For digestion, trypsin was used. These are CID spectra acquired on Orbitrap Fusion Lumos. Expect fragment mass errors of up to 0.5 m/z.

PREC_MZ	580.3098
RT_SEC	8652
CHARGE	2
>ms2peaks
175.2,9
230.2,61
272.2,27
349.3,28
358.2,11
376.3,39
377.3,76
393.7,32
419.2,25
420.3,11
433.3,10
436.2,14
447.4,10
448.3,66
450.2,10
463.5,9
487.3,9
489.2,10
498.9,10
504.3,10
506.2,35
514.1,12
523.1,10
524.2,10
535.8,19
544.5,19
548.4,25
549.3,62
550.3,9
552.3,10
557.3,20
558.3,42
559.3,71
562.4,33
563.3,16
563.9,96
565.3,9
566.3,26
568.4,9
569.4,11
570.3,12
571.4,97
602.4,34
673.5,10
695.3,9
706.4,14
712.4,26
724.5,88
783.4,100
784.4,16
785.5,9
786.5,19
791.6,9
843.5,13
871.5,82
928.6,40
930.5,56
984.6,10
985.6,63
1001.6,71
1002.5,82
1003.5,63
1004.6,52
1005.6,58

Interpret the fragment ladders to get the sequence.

The precursor appears at m/z 580.3098 with charge 2+; its neutral mass is 1158.605 Da.

y-ion series, C-terminus onward, starting at 19.018 (water plus a proton):
y1 175.2: +156.2 = R
y? 436.2: +261.0 = a mass that would fit C(+57.02) + T, or F + N, or M(+15.99) + N
y? 712.4: +276.2 = a mass that would fit E + F, or E + M(+15.99), or L/I + Y
y? 783.4: +71.0 = A
Mass difference, last y ion to MH+: 376.2 = F with the terminal +229.16

b ladder, starting at 1.007 for a proton, read from the N-terminus:
b1 377.3: +376.3 = F with the terminal +229.16
b2 448.3: +71.0 = A
b4 724.5: +276.2 = a mass that would fit E + F, or E + M(+15.99), or L/I + Y
b5 871.5: +147.0 = F
b6 928.6: +57.1 = G
b7 985.6: +57.0 = G
MH+ less water exceeds the last b ion by 156.0, corresponding to R

Reading, N- to C-terminus: (tmt)-FA<gap 276.2>FGGR (unresolved stretches are given as masses).

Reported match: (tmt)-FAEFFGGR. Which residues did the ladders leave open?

276.2 Da is EF, whose residues add up to 276.111.
The peptide's calculated mass is 1158.602 Da.

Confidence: 98%
Peak labels:
| m/z | ion |
|---|---|
| 783.4 | y7+ |
| 571.4 | prec-H2O++ |
| 724.5 | b4+ |
| 871.5 | b5+ |
| 377.3 | b1+ |
| 559.3 | b3-H2O+ |
| 448.3 | b2+ |
| 985.6 | b7+ |
| 549.3 | a3+ |
| 928.6 | b6+ |
| 349.3 | a1+ |
| 272.2 | y3-NH3+ |
| 566.3 | y5-NH3+ |
| 712.4 | y6+ |
| 419.2 | y4-NH3+ |
| 784.4 | y7+ isotope |
| 706.4 | b4-H2O+ |
| 436.2 | y4+ |
| 843.5 | a5+ |
| 175.2 | y1+ |